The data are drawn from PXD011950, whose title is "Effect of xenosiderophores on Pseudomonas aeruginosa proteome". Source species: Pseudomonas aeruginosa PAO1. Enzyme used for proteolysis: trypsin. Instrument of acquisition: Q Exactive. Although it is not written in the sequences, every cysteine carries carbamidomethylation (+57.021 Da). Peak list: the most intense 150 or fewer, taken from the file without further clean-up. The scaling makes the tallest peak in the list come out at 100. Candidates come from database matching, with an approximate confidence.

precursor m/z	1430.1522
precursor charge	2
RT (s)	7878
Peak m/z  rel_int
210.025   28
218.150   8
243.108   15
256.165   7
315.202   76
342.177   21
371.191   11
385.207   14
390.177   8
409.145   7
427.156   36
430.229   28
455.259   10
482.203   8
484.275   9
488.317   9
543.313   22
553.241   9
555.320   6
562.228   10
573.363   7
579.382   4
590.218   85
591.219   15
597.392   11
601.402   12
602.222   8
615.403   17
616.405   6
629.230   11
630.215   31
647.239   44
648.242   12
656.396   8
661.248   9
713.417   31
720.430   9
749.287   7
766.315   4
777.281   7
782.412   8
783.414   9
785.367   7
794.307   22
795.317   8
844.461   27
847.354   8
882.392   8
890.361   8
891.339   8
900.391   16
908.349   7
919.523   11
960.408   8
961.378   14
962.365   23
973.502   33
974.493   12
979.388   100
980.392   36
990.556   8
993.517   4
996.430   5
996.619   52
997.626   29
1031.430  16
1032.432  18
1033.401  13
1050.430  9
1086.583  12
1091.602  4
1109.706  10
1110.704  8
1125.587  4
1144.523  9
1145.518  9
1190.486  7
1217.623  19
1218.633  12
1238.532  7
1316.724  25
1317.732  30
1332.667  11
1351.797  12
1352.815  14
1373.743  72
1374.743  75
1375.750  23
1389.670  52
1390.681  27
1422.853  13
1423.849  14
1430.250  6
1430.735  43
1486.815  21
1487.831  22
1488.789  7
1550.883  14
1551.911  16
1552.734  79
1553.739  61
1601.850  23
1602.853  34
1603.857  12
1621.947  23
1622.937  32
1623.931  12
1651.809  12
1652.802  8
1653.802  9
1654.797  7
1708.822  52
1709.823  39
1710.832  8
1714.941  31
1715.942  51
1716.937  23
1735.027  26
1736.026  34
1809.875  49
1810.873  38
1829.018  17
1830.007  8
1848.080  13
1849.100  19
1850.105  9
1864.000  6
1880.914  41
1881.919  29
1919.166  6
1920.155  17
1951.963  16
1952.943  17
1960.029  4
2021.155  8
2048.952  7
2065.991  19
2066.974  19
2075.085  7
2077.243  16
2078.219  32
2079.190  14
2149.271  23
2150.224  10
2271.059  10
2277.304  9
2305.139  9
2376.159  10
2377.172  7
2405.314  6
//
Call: (-17.03)-QGSGNYGFNAATGVYGDMIEMGILDPAK (very high, 99%)
Modifications: cyclisation to pyroglutamate on the N-terminus | Chemical formula: C125H187N31O42S2 | Intensity explained: 47% | Cleavages seen: 22 of 27 | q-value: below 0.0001 | Protein: Chaperonin GroEL (groEL, P30718) | Species: Pseudomonas aeruginosa | Observed mass: 2858.290 Da | Residues whose order the peaks leave open: Q1-N5, A27-K28
Annotation:
218.150,y2
315.202,y3
390.177,internal GFNA
409.145,b5-H2O
427.156,b5
430.229,y4
482.203,internal NYGF
543.313,y5
562.228,a6
590.218,b6
591.219,b6 M+1
629.230,b7-H2O
630.215,b7-NH3
647.239,b7
648.242,b7 M+1
656.396,y6
713.417,y7
766.315,a8
777.281,b8-NH3
794.307,b8
795.317,b8 M+1
844.461,y8
908.349,b9
961.378,b10-H2O
962.365,b10-NH3
973.502,y9
979.388,b10
980.392,b10 M+1
1033.401,b11-NH3
1050.430,b11
1086.583,y10
1190.486,b13-H2O
1217.623,y11
1218.633,y11 M+1
1332.667,y12
1389.670,y13
1390.681,y13 M+1
1552.734,y14
1553.739,y14 M+1
1651.809,y15
1652.802,y15 M+1
1653.802,y15 M+2
1654.797,y15 M+3
1708.822,y16
1709.823,y16 M+1
1710.832,y16 M+2
1809.875,y17
1810.873,y17 M+1
1880.914,y18
1881.919,y18 M+1
1951.963,y19
2048.952,y20-NH3
2065.991,y20
Probably mixed in: AIAEVADDDMILDIGPQTAAQFAELLK, 2+, precursor 1429.73. Ions: b3 256.165, b4 385.207, b5 484.275, y5 573.363, y6 720.430, b8 785.367, b9 900.391, y8 919.523, y9 990.556, b10 1031.430, y10 1091.602, b11 1144.523, y12 1316.724, y13 1373.743, y14 1486.815, y15 1601.850, y16 1714.941